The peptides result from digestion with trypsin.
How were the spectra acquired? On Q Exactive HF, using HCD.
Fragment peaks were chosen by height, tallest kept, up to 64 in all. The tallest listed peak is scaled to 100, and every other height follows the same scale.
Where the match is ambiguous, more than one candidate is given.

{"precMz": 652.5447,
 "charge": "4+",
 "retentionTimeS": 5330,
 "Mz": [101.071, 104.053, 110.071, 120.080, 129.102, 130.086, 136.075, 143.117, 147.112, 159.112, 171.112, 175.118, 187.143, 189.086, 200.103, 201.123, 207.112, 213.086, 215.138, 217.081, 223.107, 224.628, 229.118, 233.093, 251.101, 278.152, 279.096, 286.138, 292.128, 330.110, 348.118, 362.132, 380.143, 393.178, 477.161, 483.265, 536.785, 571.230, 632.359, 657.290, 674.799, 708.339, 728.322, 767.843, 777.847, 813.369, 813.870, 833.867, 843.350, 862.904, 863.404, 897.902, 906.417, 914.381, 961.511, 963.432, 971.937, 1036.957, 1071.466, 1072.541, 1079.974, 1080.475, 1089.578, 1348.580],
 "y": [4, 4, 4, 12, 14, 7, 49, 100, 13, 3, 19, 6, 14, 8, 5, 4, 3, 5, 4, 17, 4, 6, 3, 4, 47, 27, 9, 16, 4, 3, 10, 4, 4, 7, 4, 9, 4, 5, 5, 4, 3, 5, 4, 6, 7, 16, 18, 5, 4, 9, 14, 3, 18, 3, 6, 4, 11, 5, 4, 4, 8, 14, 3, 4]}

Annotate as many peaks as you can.
y1 147.112
y2 278.152
y3 393.178
y5 657.290
y6 728.322
y7 843.350
y8 914.381
y13²⁺ 777.847
y14²⁺ 813.369
y15²⁺ 862.904
y16²⁺ 906.417
y17²⁺ 971.937
y19²⁺ 1079.974
b2 171.112
b3 286.138
y1-H2O 129.102
y1-NH3 130.086
y16-NH3²⁺ 897.902
y17-NH3²⁺ 963.432
y19-NH3²⁺ 1071.466
a2 143.117
internal SE-CO 189.086
internal LD-CO 201.123
internal SE 217.081
internal YS-CO 223.107
internal LD 229.118
internal YS-H2O 233.093
internal YS 251.101
internal DY 279.096
internal SEM-H2O 330.110
internal SEM 348.118
internal YSE-H2O 362.132
internal YSE 380.143
Imm-M 104.053
Imm-H 110.071
Imm-Y 136.075
y14²⁺ M+1 813.870
y15²⁺ M+1 863.404
y19²⁺ M+1 1080.475

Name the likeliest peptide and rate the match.
GLDYSEMSVAYRPSHADATYDMK, 99%